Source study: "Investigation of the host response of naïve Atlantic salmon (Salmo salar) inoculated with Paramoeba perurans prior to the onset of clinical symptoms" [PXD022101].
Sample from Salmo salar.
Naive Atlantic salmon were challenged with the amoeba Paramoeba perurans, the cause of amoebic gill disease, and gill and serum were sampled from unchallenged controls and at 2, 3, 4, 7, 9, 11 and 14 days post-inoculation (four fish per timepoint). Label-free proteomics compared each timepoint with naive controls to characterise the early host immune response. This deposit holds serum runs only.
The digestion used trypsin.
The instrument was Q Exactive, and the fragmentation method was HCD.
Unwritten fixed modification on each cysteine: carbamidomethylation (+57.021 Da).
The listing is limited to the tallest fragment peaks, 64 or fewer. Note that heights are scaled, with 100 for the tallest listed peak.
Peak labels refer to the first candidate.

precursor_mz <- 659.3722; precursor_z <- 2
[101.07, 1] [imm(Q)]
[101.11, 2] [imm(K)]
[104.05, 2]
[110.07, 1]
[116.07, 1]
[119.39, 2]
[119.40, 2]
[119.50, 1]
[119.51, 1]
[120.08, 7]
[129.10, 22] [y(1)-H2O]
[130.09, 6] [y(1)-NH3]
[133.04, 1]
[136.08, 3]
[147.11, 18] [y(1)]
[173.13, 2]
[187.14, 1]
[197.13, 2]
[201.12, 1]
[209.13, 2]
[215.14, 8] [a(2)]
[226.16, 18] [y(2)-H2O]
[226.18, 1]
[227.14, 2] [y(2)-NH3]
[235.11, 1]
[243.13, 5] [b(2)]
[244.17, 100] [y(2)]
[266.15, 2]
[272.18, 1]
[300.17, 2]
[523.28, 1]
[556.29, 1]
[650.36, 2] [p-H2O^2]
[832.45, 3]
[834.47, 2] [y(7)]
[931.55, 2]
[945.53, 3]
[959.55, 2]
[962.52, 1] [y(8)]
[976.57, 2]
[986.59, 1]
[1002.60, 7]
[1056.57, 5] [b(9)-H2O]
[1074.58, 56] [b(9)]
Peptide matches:
1. ELLQNLILDPK plus a sodium ion in place of a proton (+21.982 Da), site not determined | fairly confident, 90%
Protein: Protein LEG1 homolog (LOC106607754, A0A1S3S853) | Position in protein: 331-341 | Taxon: Salmo salar